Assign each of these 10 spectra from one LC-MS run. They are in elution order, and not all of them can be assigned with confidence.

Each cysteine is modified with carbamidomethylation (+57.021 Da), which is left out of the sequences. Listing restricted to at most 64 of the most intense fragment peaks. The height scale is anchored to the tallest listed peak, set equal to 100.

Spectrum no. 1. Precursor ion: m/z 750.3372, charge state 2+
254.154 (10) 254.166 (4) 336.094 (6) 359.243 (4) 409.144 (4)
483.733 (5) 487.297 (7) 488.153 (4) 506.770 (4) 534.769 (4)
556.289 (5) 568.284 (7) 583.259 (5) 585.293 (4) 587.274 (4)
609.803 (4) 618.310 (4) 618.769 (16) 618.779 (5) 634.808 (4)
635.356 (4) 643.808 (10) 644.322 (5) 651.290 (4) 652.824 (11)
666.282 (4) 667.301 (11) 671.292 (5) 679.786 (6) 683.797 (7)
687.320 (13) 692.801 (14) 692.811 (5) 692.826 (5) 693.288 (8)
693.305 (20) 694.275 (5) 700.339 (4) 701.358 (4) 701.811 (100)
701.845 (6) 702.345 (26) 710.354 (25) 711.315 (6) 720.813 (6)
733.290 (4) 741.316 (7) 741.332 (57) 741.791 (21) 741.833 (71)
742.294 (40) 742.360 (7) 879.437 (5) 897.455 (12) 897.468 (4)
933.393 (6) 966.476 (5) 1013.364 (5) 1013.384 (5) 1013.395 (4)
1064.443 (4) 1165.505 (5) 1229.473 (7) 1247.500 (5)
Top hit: unidentified

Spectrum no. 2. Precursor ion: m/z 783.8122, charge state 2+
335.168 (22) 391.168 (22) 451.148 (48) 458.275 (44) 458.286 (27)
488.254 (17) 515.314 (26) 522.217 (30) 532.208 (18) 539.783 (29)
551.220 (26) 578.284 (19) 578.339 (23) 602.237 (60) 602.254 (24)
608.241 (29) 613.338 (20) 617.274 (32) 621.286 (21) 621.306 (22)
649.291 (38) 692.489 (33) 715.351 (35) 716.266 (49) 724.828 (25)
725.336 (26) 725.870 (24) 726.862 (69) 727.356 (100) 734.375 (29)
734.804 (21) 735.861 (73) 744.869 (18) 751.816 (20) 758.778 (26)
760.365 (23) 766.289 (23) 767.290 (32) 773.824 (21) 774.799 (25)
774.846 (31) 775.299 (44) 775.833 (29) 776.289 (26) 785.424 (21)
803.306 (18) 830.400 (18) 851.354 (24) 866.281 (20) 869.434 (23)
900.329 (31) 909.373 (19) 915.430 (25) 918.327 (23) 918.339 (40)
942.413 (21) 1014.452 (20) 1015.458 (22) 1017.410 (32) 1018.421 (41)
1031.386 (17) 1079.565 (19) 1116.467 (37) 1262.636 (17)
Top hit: M[+15.9949]SSEVVDSNPY[+79.9663]SR
Estimated probability: 99%
Annotated peaks:
451.148  b4
532.208  b5-H2O
602.237  y4
649.291  b6
716.266  y5
751.816  precursor-CH4SO++
774.799  precursor-H2O++
775.299  precursor-NH3++
803.306  y6
851.354  b8
900.329  y7-H2O
918.339  y7
1017.410  y8
1116.467  y9

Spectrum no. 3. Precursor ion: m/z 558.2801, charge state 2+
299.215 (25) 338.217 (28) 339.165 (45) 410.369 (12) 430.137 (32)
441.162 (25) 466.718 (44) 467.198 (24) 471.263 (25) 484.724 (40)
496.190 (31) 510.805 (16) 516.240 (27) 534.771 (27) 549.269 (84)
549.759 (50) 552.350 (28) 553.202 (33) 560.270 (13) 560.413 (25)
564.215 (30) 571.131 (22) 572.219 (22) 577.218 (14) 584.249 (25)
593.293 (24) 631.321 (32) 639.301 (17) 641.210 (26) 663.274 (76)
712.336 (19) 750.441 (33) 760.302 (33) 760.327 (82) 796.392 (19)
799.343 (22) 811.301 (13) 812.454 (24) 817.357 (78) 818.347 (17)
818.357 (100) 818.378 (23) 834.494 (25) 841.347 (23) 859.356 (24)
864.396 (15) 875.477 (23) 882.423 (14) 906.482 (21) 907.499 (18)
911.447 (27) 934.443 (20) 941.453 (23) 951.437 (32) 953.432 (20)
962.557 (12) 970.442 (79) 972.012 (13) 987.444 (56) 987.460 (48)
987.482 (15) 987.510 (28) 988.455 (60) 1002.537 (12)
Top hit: KGIGPVY[+79.9663]SSK
Estimated probability: 99%
Annotated peaks:
299.215  b3
338.217  b4-H2O
430.137  int VY[+79.9663]S
549.269  precursor-H2O++
549.759  precursor-NH3++
552.350  b6
564.215  y4
663.274  y5
760.327  y6
799.343  y7-H2O
817.357  y7
864.396  b8-H2O
882.423  b8
951.437  b9-H2O
970.442  y9-NH3
987.460  y9
988.455  y9 M+1

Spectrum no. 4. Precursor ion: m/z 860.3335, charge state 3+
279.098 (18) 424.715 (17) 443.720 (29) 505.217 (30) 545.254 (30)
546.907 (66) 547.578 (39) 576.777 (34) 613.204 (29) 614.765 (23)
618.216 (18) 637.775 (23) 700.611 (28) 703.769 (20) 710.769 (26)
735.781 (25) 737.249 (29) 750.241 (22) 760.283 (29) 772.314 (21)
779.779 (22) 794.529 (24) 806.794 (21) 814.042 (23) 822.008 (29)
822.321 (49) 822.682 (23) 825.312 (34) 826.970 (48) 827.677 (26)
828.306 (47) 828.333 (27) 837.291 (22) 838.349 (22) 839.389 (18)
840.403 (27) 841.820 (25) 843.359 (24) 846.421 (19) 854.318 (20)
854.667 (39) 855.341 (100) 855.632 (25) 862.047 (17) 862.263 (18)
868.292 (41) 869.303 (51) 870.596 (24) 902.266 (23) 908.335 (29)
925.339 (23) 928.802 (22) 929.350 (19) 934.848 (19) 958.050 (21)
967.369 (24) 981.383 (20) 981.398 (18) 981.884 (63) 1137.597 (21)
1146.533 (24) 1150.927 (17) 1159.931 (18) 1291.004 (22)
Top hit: DYSDHPSGGSYRDSY[+79.9663]ESYGNSR
Estimated probability: 40%
Competing matches: DYSDHPSGGSYRDSYESY[+79.9663]GNSR - 10%; DYSDHPSGGSYRDSYES[+79.9663]YGNSR - 5%
Positional isomers that this scan does not fully resolve.
Annotated peaks (first sequence):
279.098  b2
618.216  b5
710.769  b13-NH3++
827.677  precursor-H3PO4+++
854.318  precursor-H2O+++
854.667  precursor-NH3+++
981.383  y17++
1150.927  y20++

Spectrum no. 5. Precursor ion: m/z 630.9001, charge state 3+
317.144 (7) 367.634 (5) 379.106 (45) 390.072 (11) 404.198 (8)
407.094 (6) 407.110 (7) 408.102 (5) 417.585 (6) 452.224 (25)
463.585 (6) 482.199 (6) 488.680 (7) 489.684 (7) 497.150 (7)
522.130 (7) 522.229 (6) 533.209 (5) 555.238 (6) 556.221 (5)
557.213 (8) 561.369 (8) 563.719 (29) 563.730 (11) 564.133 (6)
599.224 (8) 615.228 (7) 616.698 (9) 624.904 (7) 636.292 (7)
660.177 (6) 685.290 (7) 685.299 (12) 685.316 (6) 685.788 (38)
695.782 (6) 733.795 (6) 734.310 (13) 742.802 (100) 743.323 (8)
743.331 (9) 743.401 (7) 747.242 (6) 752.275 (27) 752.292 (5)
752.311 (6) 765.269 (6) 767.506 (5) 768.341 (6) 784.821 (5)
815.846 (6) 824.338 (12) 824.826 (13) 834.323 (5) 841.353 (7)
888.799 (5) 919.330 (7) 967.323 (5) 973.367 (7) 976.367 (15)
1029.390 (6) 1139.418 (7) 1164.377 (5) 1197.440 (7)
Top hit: Y[+79.9663]YDSRPGGYGY[+79.9663]GYGR
Estimated probability: 90%
Annotated peaks:
379.106  a2
407.094  b2
452.224  y4
488.680  b8++
522.130  b3
522.229  int YDSR
563.719  y10++
624.904  precursor-H2O+++
685.290  y12++
733.795  y13-H2O++
742.802  y13++
747.242  b5-H2O
752.275  y6
765.269  b5
824.338  y14++
919.330  b7
976.367  b8
1029.390  y9
1139.418  b9

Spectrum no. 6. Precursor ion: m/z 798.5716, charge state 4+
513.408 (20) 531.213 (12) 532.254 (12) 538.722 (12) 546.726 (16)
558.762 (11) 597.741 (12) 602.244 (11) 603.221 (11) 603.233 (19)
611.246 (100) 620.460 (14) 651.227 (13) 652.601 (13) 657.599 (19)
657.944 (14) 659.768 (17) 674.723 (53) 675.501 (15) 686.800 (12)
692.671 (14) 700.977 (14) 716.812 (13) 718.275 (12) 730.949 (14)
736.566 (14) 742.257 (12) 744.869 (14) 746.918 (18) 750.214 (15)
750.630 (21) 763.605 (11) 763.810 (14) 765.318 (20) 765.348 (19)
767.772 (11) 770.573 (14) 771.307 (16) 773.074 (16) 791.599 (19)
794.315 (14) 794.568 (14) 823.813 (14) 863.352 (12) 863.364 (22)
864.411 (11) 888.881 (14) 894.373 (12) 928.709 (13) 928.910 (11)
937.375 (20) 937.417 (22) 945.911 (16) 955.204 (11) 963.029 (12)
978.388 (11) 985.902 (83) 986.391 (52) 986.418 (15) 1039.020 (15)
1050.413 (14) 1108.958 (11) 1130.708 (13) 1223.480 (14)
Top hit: GHHVTDSENDEPLNLNASDS[+79.9663]ES[+79.9663]EELHR
Estimated probability: 35%
Competing matches: GHHVTDSENDEPLNLNAS[+79.9663]DSES[+79.9663]EELHR - 30%; GHHVTDSENDEPLNLNAS[+79.9663]DS[+79.9663]ESEELHR - 25%
Positional isomers that this scan does not fully resolve.
Annotated peaks (first sequence):
532.254  b5
546.726  b10++
602.244  b11-H2O++
611.246  b11++
657.599  y16+++
659.768  b12++
674.723  y10++
718.275  y12-H3PO4++
794.315  precursor-NH3++++
794.568  precursor-NH3++++ M+1
823.813  y13++
863.364  b8
937.375  y15++
985.902  y16++
1050.413  y17++

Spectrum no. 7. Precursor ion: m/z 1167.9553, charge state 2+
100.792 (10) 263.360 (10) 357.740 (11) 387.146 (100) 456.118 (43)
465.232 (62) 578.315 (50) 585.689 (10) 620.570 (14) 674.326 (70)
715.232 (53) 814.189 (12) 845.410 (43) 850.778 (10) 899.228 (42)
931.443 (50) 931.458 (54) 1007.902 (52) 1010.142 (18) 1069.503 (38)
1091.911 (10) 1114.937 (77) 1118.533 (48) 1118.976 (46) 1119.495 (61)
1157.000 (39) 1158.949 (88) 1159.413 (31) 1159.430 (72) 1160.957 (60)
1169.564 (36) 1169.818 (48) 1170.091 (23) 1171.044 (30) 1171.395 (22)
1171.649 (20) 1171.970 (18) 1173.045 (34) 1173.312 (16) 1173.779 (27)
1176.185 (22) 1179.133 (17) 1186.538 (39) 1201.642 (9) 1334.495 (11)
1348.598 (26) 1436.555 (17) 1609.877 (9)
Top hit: T[+79.9663]SDAPYDSADDWSEHISSSGK
Estimated probability: 25%
Competing matches: TSDAPY[+79.9663]DSADDWSEHISSSGK - 20%; TS[+79.9663]DAPYDSADDWSEHISSSGK - 5%
Positional isomers that this scan does not fully resolve.
Annotated peaks (first sequence):
465.232  y5
578.315  y6
715.232  b6
931.443  y9
1118.976  precursor-H3PO4++
1158.949  precursor-H2O++
1159.430  precursor-NH3++

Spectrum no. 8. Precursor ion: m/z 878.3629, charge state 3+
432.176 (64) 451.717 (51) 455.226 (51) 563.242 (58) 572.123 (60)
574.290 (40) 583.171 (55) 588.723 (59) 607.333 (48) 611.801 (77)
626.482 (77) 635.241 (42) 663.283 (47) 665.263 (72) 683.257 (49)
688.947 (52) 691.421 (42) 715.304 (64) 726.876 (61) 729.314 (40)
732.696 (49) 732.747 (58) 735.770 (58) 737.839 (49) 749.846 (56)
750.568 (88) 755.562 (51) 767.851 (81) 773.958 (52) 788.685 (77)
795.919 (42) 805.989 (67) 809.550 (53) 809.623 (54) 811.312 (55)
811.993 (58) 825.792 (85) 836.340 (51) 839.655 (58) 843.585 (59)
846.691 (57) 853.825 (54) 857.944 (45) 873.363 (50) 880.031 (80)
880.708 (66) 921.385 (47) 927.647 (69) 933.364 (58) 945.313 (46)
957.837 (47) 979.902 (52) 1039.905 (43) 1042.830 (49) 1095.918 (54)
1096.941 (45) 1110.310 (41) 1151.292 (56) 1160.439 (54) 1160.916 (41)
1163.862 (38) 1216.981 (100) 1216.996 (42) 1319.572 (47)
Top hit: TVIEYYSASNGEPDEDAY[+79.9663]DMRK
Estimated probability: 55%
Annotated peaks:
432.176  y6++
773.958  y19+++
853.825  y14++
1095.918  y18++
1160.439  y19++
1216.981  y20++

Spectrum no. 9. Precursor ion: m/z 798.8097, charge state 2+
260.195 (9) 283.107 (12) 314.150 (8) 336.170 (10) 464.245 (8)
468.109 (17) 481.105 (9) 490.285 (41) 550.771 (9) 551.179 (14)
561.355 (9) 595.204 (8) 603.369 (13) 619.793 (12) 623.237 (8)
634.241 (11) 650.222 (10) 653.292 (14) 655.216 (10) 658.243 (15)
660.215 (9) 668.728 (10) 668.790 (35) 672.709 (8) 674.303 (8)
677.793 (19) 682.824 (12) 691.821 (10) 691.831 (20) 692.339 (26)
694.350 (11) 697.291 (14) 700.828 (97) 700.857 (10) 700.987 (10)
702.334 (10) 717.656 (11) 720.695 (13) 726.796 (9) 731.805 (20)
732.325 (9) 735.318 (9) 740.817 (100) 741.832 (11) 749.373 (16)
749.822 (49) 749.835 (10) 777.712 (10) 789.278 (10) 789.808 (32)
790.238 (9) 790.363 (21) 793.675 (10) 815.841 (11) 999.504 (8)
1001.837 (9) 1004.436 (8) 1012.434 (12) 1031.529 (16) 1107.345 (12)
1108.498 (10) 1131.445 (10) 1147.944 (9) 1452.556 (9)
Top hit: SGSS[+79.9663]S[+79.9663]PDSEITELK
Estimated probability: 55%
Competing matches: SGS[+79.9663]SS[+79.9663]PDSEITELK - 30%
Positional isomers that this scan does not fully resolve.
Annotated peaks (first sequence):
260.195  y2
468.109  b5-H3PO4
490.285  y4
550.771  y10-H3PO4++
603.369  y5
677.793  y12-H3PO4++
749.822  precursor-H3PO4++
789.808  precursor-H2O++
1031.529  y9
1107.345  b10
1452.556  y12

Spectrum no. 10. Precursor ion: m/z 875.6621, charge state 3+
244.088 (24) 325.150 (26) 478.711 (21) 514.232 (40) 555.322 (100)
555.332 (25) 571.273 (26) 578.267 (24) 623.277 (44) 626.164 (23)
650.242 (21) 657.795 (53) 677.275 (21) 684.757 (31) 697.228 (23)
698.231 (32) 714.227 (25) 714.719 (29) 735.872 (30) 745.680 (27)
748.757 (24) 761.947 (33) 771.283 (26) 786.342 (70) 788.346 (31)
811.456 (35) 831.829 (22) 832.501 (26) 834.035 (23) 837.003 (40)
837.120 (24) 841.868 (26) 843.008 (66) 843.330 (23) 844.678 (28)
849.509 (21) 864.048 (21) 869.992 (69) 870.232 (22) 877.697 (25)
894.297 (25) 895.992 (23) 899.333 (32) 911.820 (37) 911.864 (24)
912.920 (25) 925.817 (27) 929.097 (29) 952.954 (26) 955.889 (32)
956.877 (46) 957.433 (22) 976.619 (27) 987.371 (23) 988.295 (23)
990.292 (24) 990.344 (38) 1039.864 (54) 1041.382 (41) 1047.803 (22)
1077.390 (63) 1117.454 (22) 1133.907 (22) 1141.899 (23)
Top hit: ENVEY[+79.9663]IEREES[+79.9663]DGEYDEFGR
Estimated probability: 80%
Competing matches: ENVEY[+79.9663]IEREESDGEY[+79.9663]DEFGR - 5%
Positional isomers that this scan does not fully resolve.
Annotated peaks (first sequence):
325.150  b3-H2O
623.277  y5
677.275  b10-H2O++
697.228  b5-H2O
786.342  y6
843.008  precursor-H3PO4+++
869.992  precursor-NH3+++
899.333  y14++
1077.390  y16++

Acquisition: The sample was taken from Homo sapiens. The protease used was trypsin.